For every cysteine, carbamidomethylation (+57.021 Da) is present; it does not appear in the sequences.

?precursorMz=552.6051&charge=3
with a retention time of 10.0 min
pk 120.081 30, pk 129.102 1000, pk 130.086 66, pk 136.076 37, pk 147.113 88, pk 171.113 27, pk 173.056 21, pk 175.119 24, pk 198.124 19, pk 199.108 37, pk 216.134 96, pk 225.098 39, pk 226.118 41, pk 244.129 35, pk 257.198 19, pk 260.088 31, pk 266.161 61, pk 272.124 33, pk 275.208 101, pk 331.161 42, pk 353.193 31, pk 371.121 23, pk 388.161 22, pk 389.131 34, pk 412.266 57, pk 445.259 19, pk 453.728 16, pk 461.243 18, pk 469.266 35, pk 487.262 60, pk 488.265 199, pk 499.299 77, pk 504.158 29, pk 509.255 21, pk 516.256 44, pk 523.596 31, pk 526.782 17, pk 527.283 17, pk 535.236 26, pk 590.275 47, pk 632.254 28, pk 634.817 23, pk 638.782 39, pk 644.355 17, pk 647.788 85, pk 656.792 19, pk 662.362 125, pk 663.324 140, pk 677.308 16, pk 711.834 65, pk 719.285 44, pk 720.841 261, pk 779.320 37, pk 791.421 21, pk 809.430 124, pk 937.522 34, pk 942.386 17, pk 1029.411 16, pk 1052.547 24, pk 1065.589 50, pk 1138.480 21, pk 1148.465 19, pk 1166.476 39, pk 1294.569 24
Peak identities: 120.081: imm F; 129.102: y1-18; 130.086: y1-17; 136.076: imm Y; 147.113: y1; 198.124: b2-18; 199.108: b2-17; 216.134: b2; 257.198: y2-18; 260.088: int. DGS; 275.208: y2; 331.161: b3; 353.193: int. SHK; 388.161: int. YSH; 389.131: int. DGSE; 412.266: y3; 469.266: y7^2; 499.299: y4; 516.256: int. YSHK; 523.596: y13^3; 526.782: y8^2; 527.283: y8^2 13C; 634.817: y10^2; 644.355: y5-18; 662.362: y5; 663.324: y11^2; 711.834: y12-18^2; 719.285: b7; 720.841: y12^2; 791.421: y6-18; 809.430: y6; 937.522: y7; 1052.547: y8
Putative peptide: SKDGSEDKFYSHKK
Estimated probability: 99%
Competing matches: none
Modifications: none
Molecular formula: C72H110N20O25

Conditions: Organism: Homo sapiens. Sample conditions: clinical group: histologically normal; time: adult; material: natural killer cells; extract: basic reversed-phase peptide fractionation; method: basic reversed-phase fractionation, LTQ Orbitrap Elite; fraction: 01. The proteins underwent trypsin digestion. Method used for fragmentation: HCD.